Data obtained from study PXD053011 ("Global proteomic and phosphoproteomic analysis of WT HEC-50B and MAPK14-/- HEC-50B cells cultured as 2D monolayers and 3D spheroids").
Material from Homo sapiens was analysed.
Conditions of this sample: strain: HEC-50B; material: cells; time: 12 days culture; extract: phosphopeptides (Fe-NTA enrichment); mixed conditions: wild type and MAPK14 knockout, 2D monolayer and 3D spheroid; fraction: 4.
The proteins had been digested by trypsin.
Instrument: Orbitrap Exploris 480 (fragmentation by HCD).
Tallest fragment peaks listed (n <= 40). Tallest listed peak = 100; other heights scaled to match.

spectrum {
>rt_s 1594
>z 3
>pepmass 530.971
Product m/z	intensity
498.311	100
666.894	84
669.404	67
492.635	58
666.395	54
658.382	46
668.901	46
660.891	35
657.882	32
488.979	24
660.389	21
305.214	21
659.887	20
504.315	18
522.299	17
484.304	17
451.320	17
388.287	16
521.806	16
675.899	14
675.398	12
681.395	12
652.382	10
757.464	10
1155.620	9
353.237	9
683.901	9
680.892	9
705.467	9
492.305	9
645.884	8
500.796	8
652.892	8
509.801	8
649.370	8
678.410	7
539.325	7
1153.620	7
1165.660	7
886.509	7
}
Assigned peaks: [(451.320, "y(1) +K[TMTpro]"), (757.464, "b(4)-H3PO4"), (886.509, "b(5)-H3PO4"), (521.806, "b(6)-H3PO4 2+"), (498.311, "precursor-H3PO4 3+"), (305.214, "tag ion")]
Interpretation: [TMTpro]-RINS[Phospho]ERK[TMTpro] - firm, 99%
Formula: C52[13C]14H118N17[15N]4O21P | Monoisotopic mass: 1589.8900 Da | Share of listed intensity explained: 19% | Bonds covered: 1 of 6 | Organism: Homo sapiens